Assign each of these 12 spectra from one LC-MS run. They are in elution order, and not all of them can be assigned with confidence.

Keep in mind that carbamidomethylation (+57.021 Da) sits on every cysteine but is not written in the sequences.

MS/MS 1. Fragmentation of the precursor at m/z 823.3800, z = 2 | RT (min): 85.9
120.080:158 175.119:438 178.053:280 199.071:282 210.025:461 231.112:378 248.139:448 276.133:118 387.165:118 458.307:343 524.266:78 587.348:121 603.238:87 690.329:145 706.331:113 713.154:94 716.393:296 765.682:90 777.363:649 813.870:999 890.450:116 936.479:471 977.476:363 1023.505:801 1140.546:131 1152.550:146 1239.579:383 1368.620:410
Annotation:
ion	m/z
y1	175.12
y6	706.33
y7	777.36
y8	890.45
y9	977.48
y10	1140.55
y12-H2O++	690.33
b2-H2O	231.11
imm. F	120.08
Leading candidate: TFQEYSLASNMAQR
Posterior probability: 0.90
Matched intensity: 29%; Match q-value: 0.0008; Order not fixed by the main ion series: T1-E4, S9-Q13

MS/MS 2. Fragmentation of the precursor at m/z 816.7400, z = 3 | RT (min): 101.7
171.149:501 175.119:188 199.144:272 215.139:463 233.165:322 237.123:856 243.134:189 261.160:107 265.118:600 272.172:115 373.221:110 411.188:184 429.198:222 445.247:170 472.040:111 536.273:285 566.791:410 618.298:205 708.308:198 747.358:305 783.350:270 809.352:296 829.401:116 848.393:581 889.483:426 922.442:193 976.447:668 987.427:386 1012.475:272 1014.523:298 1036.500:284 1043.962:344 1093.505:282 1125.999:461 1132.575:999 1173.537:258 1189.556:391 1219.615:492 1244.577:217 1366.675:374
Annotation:
ion	m/z
y1	175.12
y2	272.17
y3	373.22
y5	618.30
y6	747.36
y7	848.39
y8	976.45
y10	1189.56
b2	243.13
b4	429.20
b4-H2O	411.19
a2	215.14
Leading candidate: EIADIANKTGFVNVQTENMTPR
Posterior probability: 0.90
Matched intensity: 27%; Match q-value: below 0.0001; Order not fixed by the main ion series: E1-I2, A3-D4, I5-V12, N13-V14, N18-M19

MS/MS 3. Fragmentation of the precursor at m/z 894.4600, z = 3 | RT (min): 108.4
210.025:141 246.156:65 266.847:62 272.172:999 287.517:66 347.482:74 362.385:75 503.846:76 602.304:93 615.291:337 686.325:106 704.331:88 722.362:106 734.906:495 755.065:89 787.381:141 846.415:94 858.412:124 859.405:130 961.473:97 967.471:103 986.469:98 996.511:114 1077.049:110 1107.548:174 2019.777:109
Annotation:
ion	m/z
y2	272.17
y5	615.29
y6	686.33
y7	787.38
y8	858.41
y9	986.47
y20++	1077.05
Leading candidate: ASKIEPGSPQPIYLDVQATAPMDPR
Posterior probability: 0.90
Matched intensity: 46%; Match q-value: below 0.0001; Order not fixed by the main ion series: A1-E5, P6-V16, P21-D23, P24-R25

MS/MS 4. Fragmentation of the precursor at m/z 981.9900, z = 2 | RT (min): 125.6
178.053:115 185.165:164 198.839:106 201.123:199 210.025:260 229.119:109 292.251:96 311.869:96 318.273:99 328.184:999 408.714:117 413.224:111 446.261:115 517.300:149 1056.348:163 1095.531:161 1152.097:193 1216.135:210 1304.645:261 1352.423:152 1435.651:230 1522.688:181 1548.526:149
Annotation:
ion	m/z
y4	446.26
y5	517.30
y13	1304.65
y14	1435.65
y15	1522.69
b3	328.18
y2-NH3	201.12
a2	185.17
internal DI	229.12
Leading candidate: LVDISMDTNSAEVAADLAK
Posterior probability: 0.90
Matched intensity: 54%; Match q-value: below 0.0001; Order not fixed by the main ion series: L1-D3, D7-A14, D16-K19

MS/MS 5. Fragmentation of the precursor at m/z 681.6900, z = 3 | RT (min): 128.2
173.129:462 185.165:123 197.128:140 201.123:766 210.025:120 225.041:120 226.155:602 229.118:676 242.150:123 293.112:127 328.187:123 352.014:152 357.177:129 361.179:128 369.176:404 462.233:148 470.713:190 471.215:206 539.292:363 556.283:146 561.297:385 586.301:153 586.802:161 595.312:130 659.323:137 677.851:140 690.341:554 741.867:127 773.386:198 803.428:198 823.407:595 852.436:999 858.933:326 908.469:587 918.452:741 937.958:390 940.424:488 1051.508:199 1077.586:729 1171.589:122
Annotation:
ion	m/z
y3	361.18
y4	462.23
y5	561.30
y6	690.34
y7	803.43
y8	918.45
y11	1171.59
y11++	586.30
b2	242.15
y14-H2O++	741.87
internal VDI	328.19
internal PGVD	369.18
y11++ isotope	586.80
Leading candidate: QITSISIEPGVDIEVTRAD
Posterior probability: 0.90
Matched intensity: 27%; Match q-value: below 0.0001; Order not fixed by the main ion series: Q1-I2, T3-E8, P9-V11, R17-D19

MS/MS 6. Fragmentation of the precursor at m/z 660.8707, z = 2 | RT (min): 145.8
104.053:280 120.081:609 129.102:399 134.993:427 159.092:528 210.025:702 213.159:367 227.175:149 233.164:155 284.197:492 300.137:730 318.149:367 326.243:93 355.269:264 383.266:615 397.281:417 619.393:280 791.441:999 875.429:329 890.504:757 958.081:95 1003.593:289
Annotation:
ion	m/z
y5	619.39
y7	791.44
y8	890.50
y9	1003.59
b3	318.15
b3-H2O	300.14
internal VL	213.16
internal IL	227.18
imm. M	104.05
imm. F	120.08
Leading candidate: MSVLVGDFILAR
Posterior probability: 0.90
Matched intensity: 52%; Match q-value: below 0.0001; Order not fixed by the main ion series: M1-V3, G6-D7, F8-R12

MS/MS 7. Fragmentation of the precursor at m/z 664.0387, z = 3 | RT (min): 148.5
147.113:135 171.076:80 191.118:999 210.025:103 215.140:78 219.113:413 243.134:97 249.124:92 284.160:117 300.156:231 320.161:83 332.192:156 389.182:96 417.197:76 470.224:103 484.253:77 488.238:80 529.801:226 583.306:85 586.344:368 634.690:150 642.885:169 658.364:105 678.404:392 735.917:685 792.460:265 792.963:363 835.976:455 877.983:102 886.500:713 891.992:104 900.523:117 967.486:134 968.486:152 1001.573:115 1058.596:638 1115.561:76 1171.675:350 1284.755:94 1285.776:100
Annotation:
ion	m/z
y1	147.11
y3	332.19
y8	900.52
y9	1001.57
y10	1058.60
y10++	529.80
y11	1171.68
y11++	586.34
y12	1284.76
y12++	642.89
y13++	678.40
y14++	735.92
y15++	792.46
y16++	835.98
y17++	886.50
b2	219.11
b3	320.16
y17-NH3++	877.98
b4-H2O	389.18
a2	191.12
precursor-NH3+++	658.36
internal LE-CO	215.14
internal LE	243.13
internal FT	249.12
internal LDA	300.16
internal TSLD	417.20
y15++ isotope	792.96
Leading candidate: AFTSLDALLGTGLRLEGQK
Posterior probability: 0.99
Matched intensity: 85%; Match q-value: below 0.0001; Order not fixed by the main ion series: A1-F2, G12-E16, G17-Q18

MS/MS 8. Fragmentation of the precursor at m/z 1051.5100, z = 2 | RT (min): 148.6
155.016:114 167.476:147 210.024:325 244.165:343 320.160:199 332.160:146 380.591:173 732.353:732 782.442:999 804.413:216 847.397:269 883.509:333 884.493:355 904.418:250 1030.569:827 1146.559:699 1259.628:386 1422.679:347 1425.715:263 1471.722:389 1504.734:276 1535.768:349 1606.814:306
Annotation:
ion	m/z
y7	732.35
y8	847.40
y10	1146.56
y11	1259.63
y12	1422.68
y13	1535.77
y14	1606.81
Leading candidate: GM[Oxidation]YQALYIWIDGSGENIR
Posterior probability: 0.90
Matched intensity: 37%; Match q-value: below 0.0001; Order not fixed by the main ion series: G1-Q4, W9-I10, G12-R18

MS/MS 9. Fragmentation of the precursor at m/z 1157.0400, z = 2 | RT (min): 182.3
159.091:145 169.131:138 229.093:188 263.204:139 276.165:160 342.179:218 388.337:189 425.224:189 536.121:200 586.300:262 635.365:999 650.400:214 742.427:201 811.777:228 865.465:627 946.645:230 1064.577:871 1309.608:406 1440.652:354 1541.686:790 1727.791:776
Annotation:
ion	m/z
y2	276.17
y7	865.47
y11	1309.61
y12	1440.65
y13	1541.69
y14	1727.79
b5	586.30
internal NN	229.09
imm. W	159.09
Leading candidate: MLNNLWTMDNTNPFTMLTR
Posterior probability: 0.90
Matched intensity: 49%; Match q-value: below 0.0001; Order not fixed by the main ion series: M1-L5, D9-N12, P13-L17, T18-R19

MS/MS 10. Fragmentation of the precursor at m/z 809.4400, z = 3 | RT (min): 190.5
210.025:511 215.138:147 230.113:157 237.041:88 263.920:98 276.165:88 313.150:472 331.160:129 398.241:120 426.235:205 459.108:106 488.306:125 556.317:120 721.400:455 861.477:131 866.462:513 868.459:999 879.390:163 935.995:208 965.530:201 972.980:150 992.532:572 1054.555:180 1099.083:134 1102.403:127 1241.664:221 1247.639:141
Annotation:
ion	m/z
y7	866.46
y8	965.53
y10	1241.66
y19++	1099.08
b3	230.11
b4	331.16
b4-H2O	313.15
b5-H2O	426.24
b11-H2O	1054.56
Leading candidate: TGATIIDAIDTLYLVGLKEEYK
Posterior probability: 0.60
Alternative assignments: anything else (confidence 0.40)

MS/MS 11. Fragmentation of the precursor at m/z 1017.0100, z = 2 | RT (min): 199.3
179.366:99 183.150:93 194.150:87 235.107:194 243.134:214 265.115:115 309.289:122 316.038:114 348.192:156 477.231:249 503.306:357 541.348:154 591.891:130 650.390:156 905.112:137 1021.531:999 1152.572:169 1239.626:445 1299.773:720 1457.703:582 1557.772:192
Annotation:
ion	m/z
y8	1021.53
y9	1152.57
y10	1239.63
y12	1457.70
b2	235.11
b3	348.19
b4	477.23
internal LE	243.13
Leading candidate: SFLEVFASMPETTFIWK
Posterior probability: 0.90
Matched intensity: 55%; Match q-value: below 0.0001; Order not fixed by the main ion series: S1-F2, F6-A7, P10-K17

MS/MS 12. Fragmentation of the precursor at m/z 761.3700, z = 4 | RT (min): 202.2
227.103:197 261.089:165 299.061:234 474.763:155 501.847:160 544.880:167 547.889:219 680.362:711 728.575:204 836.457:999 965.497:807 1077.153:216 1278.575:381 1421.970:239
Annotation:
ion	m/z
y6	680.36
y8	836.46
y9	965.50
b11	1278.58
internal PE	227.10
internal EM	261.09
Leading candidate: GNEMSEVLRDFPELTMEVEGVTTSIMK
Posterior probability: 0.60
Alternative assignments: anything else (confidence 0.40)

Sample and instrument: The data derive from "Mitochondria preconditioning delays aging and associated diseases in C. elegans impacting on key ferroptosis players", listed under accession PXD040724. Sampled organism(s): Caenorhabditis elegans. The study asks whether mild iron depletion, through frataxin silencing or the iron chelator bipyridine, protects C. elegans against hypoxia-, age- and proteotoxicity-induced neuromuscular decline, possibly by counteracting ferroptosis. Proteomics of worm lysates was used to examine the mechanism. Conditions of this sample: material: whole worms; extract: tryptic digest of worm lysate. Digest: trypsin. MS/MS acquired on Q Exactive.